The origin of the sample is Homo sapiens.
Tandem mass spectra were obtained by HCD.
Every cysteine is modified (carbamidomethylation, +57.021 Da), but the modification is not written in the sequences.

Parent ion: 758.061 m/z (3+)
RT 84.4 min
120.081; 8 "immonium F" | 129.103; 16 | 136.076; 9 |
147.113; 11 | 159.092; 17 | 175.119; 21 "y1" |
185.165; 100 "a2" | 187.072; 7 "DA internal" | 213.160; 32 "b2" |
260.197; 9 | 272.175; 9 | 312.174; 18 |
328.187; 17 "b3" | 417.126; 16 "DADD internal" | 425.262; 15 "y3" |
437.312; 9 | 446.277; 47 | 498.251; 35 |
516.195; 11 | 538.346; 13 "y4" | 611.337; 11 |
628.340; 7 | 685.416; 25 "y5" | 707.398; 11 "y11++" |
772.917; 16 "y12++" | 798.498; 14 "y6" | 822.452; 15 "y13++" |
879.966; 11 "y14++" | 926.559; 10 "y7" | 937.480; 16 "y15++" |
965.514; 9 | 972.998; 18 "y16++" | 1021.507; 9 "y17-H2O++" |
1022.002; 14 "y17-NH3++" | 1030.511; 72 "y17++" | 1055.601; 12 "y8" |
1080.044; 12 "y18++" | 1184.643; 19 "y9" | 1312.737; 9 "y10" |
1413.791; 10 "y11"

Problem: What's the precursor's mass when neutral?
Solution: From (m/z − 1.00728) × 3 we get 2271.161 Da.

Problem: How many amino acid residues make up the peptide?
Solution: The peptide has 19 residues.

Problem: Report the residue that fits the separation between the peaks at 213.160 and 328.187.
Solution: For a gap of 115.027, the match is aspartate (D), with residue mass 115.027.

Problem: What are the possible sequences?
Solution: LVDADDVMTKEEQIFLLHR, 0.99

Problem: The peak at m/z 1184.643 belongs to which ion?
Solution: The ion y9 accounts for m/z 1184.643: the last 9 residues (EEQIFLLHR), charge 1+.